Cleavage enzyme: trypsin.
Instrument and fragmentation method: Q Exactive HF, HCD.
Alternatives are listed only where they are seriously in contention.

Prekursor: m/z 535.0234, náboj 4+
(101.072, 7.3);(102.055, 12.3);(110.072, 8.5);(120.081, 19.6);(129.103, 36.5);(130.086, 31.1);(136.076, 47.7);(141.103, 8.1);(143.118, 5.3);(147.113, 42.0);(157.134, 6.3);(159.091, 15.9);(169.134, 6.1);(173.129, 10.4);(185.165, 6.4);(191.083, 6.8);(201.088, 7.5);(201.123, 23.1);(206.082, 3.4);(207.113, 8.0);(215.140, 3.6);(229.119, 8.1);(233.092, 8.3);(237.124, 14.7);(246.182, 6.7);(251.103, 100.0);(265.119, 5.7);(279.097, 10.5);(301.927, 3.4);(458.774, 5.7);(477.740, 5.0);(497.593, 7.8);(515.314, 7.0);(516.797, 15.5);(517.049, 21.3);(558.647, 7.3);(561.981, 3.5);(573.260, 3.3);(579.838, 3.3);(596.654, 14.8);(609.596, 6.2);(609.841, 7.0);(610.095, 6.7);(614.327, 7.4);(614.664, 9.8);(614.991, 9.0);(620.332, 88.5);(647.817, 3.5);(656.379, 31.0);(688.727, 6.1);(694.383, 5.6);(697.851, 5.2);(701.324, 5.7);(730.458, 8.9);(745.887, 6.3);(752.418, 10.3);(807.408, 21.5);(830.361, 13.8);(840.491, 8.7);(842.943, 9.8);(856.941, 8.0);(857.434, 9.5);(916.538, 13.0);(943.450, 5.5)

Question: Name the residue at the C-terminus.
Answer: That is lysine (K).

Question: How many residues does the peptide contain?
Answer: 17 amino acid residues.

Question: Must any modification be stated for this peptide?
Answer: Nope.

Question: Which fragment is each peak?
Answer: 101.07 [immonium Q]; 102.06 [immonium E]; 129.10 [y1-H2O]; 130.09 [y1-NH3]; 136.08 [immonium Y]; 147.11 [y1]; 159.09 [immonium W]; 246.18 [y2]; 251.10 [a2]; 279.10 [b2]; 458.77 [y7(2+)]; 515.31 [y8(2+)]; 579.84 [y9(2+)]; 596.65 [y14(3+)]; 620.33 [y15(3+)]; 694.38 [y11(2+)]; 730.46 [y6]; 916.54 [y7]

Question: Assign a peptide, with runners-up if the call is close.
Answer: DYADRETQELWSRLQVK (prob. 0.99)

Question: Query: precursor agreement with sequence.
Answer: Taking 535.0223 as the calculated m/z, the error equals +2.1 ppm.